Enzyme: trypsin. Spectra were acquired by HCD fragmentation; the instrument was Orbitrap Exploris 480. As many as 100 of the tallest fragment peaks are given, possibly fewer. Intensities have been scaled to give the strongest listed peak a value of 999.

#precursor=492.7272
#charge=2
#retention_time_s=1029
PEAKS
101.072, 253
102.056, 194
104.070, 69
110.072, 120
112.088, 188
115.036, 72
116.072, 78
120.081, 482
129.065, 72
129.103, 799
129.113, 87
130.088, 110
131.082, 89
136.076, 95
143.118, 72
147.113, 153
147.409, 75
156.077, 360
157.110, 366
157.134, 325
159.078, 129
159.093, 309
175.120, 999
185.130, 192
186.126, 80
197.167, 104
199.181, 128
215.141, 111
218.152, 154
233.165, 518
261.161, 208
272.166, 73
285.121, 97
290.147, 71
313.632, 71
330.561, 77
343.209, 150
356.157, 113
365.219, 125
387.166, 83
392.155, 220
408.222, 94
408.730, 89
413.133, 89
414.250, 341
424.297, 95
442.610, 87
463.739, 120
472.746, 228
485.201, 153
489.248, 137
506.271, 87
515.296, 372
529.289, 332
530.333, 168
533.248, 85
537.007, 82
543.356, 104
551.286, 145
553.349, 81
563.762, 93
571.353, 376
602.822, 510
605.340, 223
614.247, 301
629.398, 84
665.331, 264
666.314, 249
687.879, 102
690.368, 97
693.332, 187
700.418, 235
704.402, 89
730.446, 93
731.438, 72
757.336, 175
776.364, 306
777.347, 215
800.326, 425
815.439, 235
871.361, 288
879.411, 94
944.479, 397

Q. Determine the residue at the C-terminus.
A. Histidine [H].

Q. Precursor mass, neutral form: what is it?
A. Evaluating 2 × (m/z − 1.00728) gives 983.440 Da.

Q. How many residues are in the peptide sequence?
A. 8 residues.

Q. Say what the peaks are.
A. 102.056 imm E | 110.072 imm H | 156.077 y1 | 157.134 a2 | 159.093 imm W | 185.130 b2 | 285.121 y2 | 356.157 y3 | 485.201 y4 | 614.247 y5 | 800.326 y6 | 871.361 y7

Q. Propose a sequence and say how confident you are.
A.
  IAWEEAEH, high, 99%